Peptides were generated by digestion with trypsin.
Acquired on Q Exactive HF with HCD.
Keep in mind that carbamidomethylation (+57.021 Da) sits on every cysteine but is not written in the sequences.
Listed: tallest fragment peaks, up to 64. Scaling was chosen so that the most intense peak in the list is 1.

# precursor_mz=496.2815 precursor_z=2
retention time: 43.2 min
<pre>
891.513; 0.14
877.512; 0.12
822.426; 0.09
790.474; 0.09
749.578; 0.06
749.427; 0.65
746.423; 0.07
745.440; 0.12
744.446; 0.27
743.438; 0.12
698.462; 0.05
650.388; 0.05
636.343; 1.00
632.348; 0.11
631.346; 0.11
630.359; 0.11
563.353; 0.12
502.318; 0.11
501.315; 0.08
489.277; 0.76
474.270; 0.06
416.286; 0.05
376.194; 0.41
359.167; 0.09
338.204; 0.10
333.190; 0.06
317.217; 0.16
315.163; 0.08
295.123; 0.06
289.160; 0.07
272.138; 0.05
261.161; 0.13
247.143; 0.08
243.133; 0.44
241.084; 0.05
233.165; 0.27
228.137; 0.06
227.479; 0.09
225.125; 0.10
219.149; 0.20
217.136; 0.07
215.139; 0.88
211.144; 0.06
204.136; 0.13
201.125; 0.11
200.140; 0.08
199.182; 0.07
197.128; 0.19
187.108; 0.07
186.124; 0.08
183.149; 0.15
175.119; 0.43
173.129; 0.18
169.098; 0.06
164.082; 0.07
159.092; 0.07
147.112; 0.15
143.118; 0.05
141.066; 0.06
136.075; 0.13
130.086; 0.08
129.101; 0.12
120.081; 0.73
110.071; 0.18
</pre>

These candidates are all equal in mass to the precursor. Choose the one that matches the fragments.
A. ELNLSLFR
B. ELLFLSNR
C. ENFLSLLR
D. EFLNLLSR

ELLFLSNR, labeled B. The number of matched b and y ions is 3 for A, 7 for B, 1 for C and 1 for D.

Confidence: 0.99
Fragment matches:
120.081	F immonium
175.119	y1
215.139	a2
225.125	b2-H2O
233.165	internal-LF-CO
243.133	b2
261.161	internal-LF
272.138	y2-NH3
289.160	y2
338.204	b3-H2O
359.167	y3-NH3
376.194	y3
489.277	y4
636.343	y5
749.427	y6
Likely also present: LSNIFVIGK/2 at m/z 495.80, with y1 147.112, b3 315.163, y3 317.217, y4 416.286, y5 563.353, y8 877.512